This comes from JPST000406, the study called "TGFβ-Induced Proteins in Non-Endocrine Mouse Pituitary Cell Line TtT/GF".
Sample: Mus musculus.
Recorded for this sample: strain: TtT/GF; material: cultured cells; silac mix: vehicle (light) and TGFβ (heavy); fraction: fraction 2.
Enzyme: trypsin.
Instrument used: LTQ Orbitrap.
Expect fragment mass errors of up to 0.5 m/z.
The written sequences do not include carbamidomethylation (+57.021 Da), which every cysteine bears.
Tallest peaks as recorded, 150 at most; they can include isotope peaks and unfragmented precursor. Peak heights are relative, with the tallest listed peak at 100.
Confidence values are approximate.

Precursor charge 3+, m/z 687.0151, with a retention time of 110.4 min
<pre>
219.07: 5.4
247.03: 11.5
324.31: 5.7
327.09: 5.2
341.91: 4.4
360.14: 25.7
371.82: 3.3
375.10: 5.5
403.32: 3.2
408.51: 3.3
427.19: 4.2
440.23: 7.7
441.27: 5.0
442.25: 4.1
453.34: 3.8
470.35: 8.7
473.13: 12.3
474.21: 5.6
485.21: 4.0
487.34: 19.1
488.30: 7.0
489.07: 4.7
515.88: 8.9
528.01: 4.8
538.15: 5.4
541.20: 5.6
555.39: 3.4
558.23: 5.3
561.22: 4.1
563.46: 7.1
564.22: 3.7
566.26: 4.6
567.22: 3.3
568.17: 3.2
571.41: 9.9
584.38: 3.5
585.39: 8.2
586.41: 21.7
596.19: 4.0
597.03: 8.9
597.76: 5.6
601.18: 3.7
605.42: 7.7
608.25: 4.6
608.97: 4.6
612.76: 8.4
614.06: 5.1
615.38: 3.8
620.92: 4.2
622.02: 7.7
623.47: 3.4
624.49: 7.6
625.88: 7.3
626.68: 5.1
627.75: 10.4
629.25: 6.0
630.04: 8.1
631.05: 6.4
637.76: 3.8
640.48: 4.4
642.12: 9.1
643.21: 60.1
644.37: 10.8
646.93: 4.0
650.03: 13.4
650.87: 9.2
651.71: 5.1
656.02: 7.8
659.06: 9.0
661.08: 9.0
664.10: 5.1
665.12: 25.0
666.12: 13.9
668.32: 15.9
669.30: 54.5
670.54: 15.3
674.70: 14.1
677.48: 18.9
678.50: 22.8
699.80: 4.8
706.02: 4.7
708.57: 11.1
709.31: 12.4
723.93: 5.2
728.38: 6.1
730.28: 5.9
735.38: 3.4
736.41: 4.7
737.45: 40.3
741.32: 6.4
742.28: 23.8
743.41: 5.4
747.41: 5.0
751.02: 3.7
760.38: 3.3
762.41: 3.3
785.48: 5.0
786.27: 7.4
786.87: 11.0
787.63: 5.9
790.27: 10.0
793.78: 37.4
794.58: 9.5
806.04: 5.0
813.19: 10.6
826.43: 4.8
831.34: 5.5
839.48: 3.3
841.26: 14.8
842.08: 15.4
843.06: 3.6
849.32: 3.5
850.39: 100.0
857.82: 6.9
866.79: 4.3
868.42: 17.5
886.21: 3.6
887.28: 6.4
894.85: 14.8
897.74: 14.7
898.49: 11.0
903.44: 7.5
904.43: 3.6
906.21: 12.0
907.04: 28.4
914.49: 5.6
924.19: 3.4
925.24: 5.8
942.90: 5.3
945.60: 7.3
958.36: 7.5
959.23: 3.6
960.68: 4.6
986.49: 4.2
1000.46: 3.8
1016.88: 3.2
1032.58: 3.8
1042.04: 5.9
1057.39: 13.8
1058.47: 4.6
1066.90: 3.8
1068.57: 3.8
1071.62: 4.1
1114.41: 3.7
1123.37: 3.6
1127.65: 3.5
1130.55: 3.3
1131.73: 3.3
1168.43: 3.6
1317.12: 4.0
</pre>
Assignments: 324.31 y3 +NGK[Label:13C(6)]; 487.34 y4 +Y; 643.21 y6 +GV; 742.28 y7 +V; 793.78 y15++; 850.39 y16++ +I; 907.04 y17++ +I; 247.03 b2 +DM; 360.14 b3 +I; 473.13 b4 +I; 709.31 b13++; 786.87 b15++ +GV; 868.42 b16++ +Y; 470.35 y4-NH3; 586.41 y5 or b5; 737.45 y14++ or b14++; 488.30 y4 isotope; 644.37 y6 isotope; 743.41 y7 isotope
Proposed peptide: DMIILPEMVGSMVGVYNGK[Label:13C(6)]
Conf.: very strong
Other contenders: none
Formula: C84[13C]6H149N21O27S3
Calculated mass: 2058.0295 Da
Mass error: -2.9 ppm
Backbone bonds with an ion: 7 of 18
Taxon: Mus musculus
Residues whose order the peaks leave open: D1-M2, L5-M12, G14-V15, N17-K19